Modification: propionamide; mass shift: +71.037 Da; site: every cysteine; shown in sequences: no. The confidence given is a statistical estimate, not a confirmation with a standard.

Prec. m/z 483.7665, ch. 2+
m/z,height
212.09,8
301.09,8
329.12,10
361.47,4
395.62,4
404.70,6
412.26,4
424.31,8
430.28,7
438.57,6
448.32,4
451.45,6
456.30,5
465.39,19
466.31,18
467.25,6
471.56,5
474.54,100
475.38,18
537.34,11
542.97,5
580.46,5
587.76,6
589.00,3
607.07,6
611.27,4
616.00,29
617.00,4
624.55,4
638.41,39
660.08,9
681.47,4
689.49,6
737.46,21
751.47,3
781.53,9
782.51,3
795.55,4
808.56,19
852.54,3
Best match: ASAVTINYK
Estimated confidence: high, 99%
Lower-ranked matches: none in contention
Mods: none | Molecular formula: C43H71N11O14 | Theoretical neutral mass: 965.5182 Da | Precursor error: +0.3 ppm | Explained intensity: 52% | Backbone bonds with an ion: 6 of 8 | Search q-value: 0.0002 | Measured neutral mass: 965.518 Da
Ion assignments:
| m/z | ion |
|---|---|
| 474.54 | precursor-18(2+) |
| 638.41 | y5 |
| 737.46 | y6 |
| 808.56 | y7 |
| 537.34 | y4 |
| 329.12 | b4 |
| 212.09 | b3-18 |
| 424.31 | y3 |
| 430.28 | b5 |
| 412.26 | b5-18 |
| 448.32 | y8(2+) |

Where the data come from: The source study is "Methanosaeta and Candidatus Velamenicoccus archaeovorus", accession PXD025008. The sample: run type: fraction series; organism: Methanosaeta and Candidatus Velamenicoccus archaeovorus (enrichment culture); material: cells; medium: methanogenic medium with limonene as carbon source; extract: 10 000 S pellet (10kS cells); fraction: gel slice 04. Proteins were proteolysed with trypsin. Acquisition details: instrument LTQ Orbitrap Velos, fragmentation CID. The fragment scans are low resolution (about ±0.5 m/z).